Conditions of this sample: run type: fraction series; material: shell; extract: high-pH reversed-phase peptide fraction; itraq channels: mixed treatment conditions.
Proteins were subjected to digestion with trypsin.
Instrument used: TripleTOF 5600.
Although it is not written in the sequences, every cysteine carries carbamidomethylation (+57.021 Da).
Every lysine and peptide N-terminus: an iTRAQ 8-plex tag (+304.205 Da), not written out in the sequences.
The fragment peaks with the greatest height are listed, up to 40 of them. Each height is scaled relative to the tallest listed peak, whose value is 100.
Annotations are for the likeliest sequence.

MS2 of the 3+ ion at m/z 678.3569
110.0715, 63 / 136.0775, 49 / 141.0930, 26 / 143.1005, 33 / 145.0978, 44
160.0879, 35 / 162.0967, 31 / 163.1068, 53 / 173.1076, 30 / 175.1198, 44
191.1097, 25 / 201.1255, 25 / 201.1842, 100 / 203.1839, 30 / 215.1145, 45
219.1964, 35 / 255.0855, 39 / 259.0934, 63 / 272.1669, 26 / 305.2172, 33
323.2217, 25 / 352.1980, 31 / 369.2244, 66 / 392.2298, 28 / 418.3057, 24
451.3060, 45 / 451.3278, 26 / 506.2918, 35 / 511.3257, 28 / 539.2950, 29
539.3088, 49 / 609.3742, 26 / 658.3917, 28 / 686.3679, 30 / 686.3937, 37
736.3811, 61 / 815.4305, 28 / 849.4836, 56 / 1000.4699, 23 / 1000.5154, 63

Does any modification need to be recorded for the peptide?
No.

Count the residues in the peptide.
Peptide length = 15 residues.

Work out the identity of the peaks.
369.2244 = y3+; 110.0715 = H immonium; 1000.5154 = b6+; 736.3811 = y6+; 539.3088 = b2+; 175.1198 = y1+; 686.3937 = b3+; 506.2918 = y4+; 305.2172 = tag ion; 352.1980 = y3-NH3+; 511.3257 = a2+; 658.3917 = a3+; 815.4305 = b4+; 272.1669 = y2+

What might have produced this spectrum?
SFFEANLALTEHPPR
ID confidence: high
Alternatives: none close

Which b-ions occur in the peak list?
b2, b3, b4 and b6.

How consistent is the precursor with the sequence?
We calculate m/z 678.3634, so the error is -9.6 ppm.